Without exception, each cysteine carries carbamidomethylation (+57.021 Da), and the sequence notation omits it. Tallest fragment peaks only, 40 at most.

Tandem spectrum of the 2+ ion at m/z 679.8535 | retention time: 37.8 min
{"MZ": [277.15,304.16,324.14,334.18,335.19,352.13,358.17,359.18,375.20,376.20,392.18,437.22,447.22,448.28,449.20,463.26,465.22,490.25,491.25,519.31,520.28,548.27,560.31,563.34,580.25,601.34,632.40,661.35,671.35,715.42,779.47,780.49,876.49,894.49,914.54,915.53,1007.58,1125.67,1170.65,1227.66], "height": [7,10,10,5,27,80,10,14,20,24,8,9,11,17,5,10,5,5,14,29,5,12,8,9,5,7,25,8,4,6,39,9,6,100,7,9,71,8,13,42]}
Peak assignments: 894.49 y8, 352.13 b3, 1007.58 y9, 1227.66 y11, 779.47 y7, 519.31 y5, 335.19 y3, 632.40 y6, 448.28 y4, 1170.65 y10, 447.22 DFLA internal, 324.14 a3, 437.22 a4, 392.18 YLD internal, 277.15 YL internal, 876.49 y8-H2O, 449.20 GYLD internal, 465.22 b4, 580.25 b5, 334.18 GYL internal
First choice: MGYLDFLALTSK
Assignment confidence: confident, 99%
Elemental formula: C63H99N13O18S
Calculated monoisotopic mass: 1357.6952 Da
Precursor error: -2.0 ppm
Species: Myxococcus xanthus
Precursor neutral mass: 1357.692 Da
Termini: one end was not made by the enzyme
Order taken from the database: T10-K12

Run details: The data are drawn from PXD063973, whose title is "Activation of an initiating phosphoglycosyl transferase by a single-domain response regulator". Sample from Myxococcus xanthus DK 1622. The sample: strain: DK1622 background; material: cells. Enzyme: trypsin. Run on Orbitrap Exploris 480, fragmented with HCD.